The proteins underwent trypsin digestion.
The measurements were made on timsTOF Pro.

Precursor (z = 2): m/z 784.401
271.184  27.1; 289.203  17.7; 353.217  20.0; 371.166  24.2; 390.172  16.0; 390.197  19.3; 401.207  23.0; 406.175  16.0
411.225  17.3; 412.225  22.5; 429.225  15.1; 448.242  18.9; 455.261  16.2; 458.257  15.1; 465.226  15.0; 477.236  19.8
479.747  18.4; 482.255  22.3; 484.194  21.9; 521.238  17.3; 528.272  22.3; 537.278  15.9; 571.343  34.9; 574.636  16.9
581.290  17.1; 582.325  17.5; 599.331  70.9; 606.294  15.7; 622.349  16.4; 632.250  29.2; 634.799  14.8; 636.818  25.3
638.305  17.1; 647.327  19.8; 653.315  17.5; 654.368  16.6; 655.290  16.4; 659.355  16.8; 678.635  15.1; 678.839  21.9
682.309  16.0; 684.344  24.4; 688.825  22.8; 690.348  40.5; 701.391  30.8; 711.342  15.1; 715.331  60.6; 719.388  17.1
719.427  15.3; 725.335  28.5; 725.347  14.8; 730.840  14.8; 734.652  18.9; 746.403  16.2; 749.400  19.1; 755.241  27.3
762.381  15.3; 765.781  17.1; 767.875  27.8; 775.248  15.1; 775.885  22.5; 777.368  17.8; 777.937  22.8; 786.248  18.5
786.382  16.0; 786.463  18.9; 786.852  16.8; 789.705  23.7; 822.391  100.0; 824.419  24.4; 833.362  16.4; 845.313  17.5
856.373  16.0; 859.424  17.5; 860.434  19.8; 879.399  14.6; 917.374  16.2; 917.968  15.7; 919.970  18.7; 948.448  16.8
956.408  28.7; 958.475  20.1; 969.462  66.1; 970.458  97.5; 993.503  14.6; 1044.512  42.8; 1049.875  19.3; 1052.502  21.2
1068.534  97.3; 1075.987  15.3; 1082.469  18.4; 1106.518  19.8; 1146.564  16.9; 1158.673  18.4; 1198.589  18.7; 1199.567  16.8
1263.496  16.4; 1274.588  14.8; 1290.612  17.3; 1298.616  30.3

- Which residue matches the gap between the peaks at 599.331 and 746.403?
  The match is phenylalanine (F): gap 147.072, residue mass 147.068.

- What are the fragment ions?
  y6 (725.347), y7 +P (822.391), y8 +F (969.462), y9 +V (1068.534), y11 +TE (1298.616), b6 (599.331), b7 +F (746.403), b9 +PD (958.475), b11 +ST (1146.564), y12-H2O²⁺ (690.348), b4-H2O (353.217), b5-H2O (482.255), a6 (571.343), p-NH3²⁺ (775.885)

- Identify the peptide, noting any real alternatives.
    GLVTEVFPDSTFQK: confident, 99%